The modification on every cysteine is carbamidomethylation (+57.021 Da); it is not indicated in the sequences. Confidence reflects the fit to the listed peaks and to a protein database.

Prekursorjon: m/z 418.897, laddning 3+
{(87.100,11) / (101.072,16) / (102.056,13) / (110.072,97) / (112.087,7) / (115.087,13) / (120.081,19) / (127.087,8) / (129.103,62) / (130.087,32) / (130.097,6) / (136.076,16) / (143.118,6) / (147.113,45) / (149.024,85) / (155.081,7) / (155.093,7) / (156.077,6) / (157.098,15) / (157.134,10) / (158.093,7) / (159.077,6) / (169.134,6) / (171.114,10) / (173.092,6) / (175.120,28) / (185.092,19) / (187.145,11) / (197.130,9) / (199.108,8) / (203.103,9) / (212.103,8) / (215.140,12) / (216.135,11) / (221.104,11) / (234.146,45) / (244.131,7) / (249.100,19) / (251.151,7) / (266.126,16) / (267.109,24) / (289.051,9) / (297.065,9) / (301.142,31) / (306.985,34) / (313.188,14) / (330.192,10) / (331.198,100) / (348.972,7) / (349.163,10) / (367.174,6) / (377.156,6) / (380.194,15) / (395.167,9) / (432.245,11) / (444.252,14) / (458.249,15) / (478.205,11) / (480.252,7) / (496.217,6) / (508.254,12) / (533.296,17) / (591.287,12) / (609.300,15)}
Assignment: IEHQTITTPSK
Confidence in the match: almost certain
PTMs: none | Chemical formula: C54H91N15O19 | Share of listed intensity explained: 51% | Backbone bonds with an ion: 8 of 10 | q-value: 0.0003 | Protein: Replication factor C subunit 3 (RFC3, P40938) | Taxon: Homo sapiens | Order not shown by the fragments: I1-H3
Annotated peaks:
{(87.100,11) unknown / (101.072,16) Imm-Q / (102.056,13) Imm-E / (110.072,97) Imm-H / (112.087,7) unknown / (115.087,13) unknown / (120.081,19) unknown / (127.087,8) unknown / (129.103,62) y1-H2O / (130.087,32) y1-NH3 / (130.097,6) unknown / (136.076,16) unknown / (143.118,6) unknown / (147.113,45) y1 / (149.024,85) unknown / (155.081,7) unknown / (155.093,7) unknown / (156.077,6) unknown / (157.098,15) y3-H2O^2 / (157.134,10) unknown / (158.093,7) unknown / (159.077,6) unknown / (169.134,6) unknown / (171.114,10) unknown / (173.092,6) unknown / (175.120,28) unknown / (185.092,19) unknown / (187.145,11) unknown / (197.130,9) unknown / (199.108,8) unknown / (203.103,9) unknown / (212.103,8) unknown / (215.140,12) a2 / (216.135,11) y2-H2O / (221.104,11) unknown / (234.146,45) y2 / (244.131,7) unknown / (249.100,19) unknown / (251.151,7) unknown / (266.126,16) unknown / (267.109,24) unknown / (289.051,9) unknown / (297.065,9) unknown / (301.142,31) unknown / (306.985,34) unknown / (313.188,14) y3-H2O / (330.192,10) unknown / (331.198,100) y3 / (348.972,7) unknown / (349.163,10) int(HQT-H2O) / (367.174,6) int(HQT) / (377.156,6) int(EHQ-H2O) / (380.194,15) b3 / (395.167,9) int(EHQ) / (432.245,11) y4 / (444.252,14) unknown / (458.249,15) unknown / (478.205,11) unknown / (480.252,7) unknown / (496.217,6) int(EHQT) / (508.254,12) b4 / (533.296,17) y5 / (591.287,12) b5-H2O / (609.300,15) b5}

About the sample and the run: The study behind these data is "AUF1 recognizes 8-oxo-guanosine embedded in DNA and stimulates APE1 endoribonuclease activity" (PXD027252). Species of origin: Homo sapiens. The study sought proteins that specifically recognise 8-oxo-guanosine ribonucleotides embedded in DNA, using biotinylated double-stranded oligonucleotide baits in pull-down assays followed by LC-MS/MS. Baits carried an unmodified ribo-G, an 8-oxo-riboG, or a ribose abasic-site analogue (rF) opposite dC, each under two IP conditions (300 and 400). Conditions of this sample: treatment: bait: dsDNA with 8-oxo-riboG. Proteins were subjected to digestion with trypsin. Spectra from Q Exactive, fragmentation method HCD.